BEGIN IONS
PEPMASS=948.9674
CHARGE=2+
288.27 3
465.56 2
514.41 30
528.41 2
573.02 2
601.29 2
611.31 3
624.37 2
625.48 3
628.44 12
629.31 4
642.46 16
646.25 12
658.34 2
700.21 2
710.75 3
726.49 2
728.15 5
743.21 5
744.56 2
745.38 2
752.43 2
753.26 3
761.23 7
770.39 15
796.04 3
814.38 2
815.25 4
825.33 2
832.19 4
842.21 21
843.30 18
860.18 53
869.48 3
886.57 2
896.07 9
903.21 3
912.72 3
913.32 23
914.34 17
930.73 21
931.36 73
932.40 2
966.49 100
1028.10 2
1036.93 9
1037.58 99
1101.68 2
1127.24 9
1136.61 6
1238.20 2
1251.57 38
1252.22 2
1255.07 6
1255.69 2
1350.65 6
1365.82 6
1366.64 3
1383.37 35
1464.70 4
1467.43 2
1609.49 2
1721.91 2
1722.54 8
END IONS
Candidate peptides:
1. SDTENVDVAPVQQPELR 0.99
Formula: C79H129N23O31
Stretches of unproven order: S1-E4, P14-E15, L16-R17
Fragment ions: 288.27: y_2 | 514.41: y_4 | 642.46: y_5 | 770.39: y_6 | 869.48: y_7 | 966.49: y_8 | 1037.58: y_9 | 1136.61: y_10 | 1251.57: y_11 | 1350.65: y_12 | 1464.70: y_13 | 646.25: b_6 | 761.23: b_7 | 860.18: b_8 | 931.36: b_9 | 1127.24: b_11 | 1255.69: b_12 | 1383.37: b_13 | 624.37: y_5-H2O | 752.43: y_6-H2O | 753.26: y_6-NH3 | 743.21: b_7-H2O | 842.21: b_8-H2O | 913.32: b_9-H2O | 932.40: b_9 isotope

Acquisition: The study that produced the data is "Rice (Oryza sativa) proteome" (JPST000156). Derived from Oryza sativa. Conditions of this sample: material: undifferentiated cultured cells; extract: tryptic digest; fraction: SCX fraction 1. Cleaved with trypsin. The instrument in this experiment was LTQ Orbitrap. Fragments were measured at unit resolution, so match them within 0.5 m/z.